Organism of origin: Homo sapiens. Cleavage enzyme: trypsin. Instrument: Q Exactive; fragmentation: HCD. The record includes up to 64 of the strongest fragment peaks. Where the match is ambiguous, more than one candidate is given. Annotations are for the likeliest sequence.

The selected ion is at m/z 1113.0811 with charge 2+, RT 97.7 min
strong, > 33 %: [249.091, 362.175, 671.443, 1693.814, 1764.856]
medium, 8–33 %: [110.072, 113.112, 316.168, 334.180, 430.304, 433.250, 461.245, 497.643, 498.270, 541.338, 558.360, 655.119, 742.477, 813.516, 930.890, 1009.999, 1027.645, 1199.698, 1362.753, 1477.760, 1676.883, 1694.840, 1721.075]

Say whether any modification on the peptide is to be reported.
Yes, the peptide carries oxidation on M1.

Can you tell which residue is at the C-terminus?
K (lysine).

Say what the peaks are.
y4 430.304, y5 558.360, y6 671.443, y7 742.477, y8 813.516, y10 1027.645, y12 1199.698, y13 1362.753, y14 1477.760, b2 249.091, b3 362.175, b4 461.245, y5-17 541.338, a3 334.180, a4 433.250

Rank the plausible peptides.
M[Oxidation]TLVASEDYGDTLAAIQGLLK 99%

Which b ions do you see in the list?
b2, b3 and b4.

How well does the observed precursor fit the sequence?
The calculated value is m/z 1113.0721, and the resulting error is +8.1 ppm.

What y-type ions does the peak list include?
y4, y5, y6, y7, y8, y10, y12, y13 and y14.

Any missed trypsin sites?
No missed sites.